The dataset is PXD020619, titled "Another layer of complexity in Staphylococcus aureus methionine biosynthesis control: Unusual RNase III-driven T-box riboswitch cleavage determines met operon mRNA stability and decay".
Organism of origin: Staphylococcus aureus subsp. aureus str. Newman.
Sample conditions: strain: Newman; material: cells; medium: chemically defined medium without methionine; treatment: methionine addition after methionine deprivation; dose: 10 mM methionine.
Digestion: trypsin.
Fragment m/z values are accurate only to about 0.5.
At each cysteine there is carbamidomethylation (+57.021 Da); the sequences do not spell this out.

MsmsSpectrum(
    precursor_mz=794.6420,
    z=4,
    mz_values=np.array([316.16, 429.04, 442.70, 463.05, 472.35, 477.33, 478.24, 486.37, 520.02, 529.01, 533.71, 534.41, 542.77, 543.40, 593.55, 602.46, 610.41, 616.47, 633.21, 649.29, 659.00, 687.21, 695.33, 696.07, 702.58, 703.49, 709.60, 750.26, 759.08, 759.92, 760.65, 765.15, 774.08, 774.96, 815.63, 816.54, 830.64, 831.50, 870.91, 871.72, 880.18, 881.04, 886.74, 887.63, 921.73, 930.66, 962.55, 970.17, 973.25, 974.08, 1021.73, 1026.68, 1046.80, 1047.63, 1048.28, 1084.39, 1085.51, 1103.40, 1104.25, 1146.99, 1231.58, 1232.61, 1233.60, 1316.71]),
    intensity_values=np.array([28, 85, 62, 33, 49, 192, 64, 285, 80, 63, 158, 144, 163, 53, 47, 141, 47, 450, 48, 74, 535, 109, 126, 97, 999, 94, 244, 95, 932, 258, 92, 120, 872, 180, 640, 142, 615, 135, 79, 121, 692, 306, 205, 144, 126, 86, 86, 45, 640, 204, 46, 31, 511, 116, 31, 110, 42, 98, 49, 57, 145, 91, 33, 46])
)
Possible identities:
- NN[-17.0265]GGGHLNHSLFWELLSPNSEEKGTVVEK, probability 30%
- N[-17.0265]NGGGHLNHSLFWELLSPNSEEKGTVVEK, probability 30%
- NNGGGHLN[-17.0265]HSLFWELLSPNSEEKGTVVEK, probability 10%
The doubt is over which residue is modified.
Interpreted peaks (first sequence): 702.58: y13++, 759.08: y14++, 774.08: b14++, 880.18: y16++, 815.63: y15++, 973.25: y17++, 830.64: b15++, 659.00: y12++, 1046.80: y18++, 616.47: b12++, 486.37: b10++, 709.60: b13++, 542.77: b11++, 1231.58: b12, 921.73: b17-H2O++, 1084.39: b11, 1103.40: y19++, 760.65: y7, 1232.61: b12 isotope, 930.66: b17++, 520.02: b6, 870.91: y16-H2O++, 649.29: y17+++, 442.70: b9++, 1146.99: y20++, 633.21: b7, 610.41: y11++, 1316.71: y12, 1085.51: b11 isotope